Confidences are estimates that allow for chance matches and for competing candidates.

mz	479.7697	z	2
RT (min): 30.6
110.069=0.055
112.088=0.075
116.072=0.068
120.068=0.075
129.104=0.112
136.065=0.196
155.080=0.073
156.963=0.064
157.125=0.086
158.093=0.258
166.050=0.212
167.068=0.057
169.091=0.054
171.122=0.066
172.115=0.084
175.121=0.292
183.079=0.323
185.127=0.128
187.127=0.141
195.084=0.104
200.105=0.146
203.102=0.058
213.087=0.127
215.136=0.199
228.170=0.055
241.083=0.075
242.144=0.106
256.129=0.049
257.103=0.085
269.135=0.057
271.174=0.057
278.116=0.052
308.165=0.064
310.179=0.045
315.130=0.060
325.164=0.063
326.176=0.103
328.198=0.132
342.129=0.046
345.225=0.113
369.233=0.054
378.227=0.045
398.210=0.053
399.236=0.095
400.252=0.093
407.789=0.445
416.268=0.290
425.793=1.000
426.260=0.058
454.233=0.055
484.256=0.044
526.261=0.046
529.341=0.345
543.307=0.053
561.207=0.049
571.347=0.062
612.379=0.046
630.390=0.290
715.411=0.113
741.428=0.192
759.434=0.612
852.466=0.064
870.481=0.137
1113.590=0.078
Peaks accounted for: 112.088: immonium R-NH3, 158.093: y1-NH3, 175.121: y1, 183.079: b2-NH3, 200.105: b2, 271.174: y2-NH3, 328.198: y3-NH3, 345.225: y3, 399.236: y4-NH3, 416.268: y4, 526.261: b5-NH3, 529.341: y5, 612.379: y6-H2O, 630.390: y6, 741.428: y7-H2O, 759.434: y7, 870.481: y8-NH3
Likeliest peptide: AQETLAGLR, 99%
Modified residues: none; Explained intensity: 40%; Cleavages seen: 6 of 8; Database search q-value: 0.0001; Protein: Chromosome segregation ATPases (Cgl2275, Q8NNC9); Taxon: Corynebacterium glutamicum; Precursor neutral mass: 957.525 Da; Order taken from the database: A1-Q2, G7-L8

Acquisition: The sample was taken from Corynebacterium glutamicum ATCC 13032. Sample conditions: strain: ATCC 13032; genotype: wild type; material: cells; medium: glucose minimal medium; time: late exponential phase; treatment: regular iron; dose: 36 µM iron. The enzyme used for digestion was trypsin. For these measurements the instrument was TripleTOF 6600.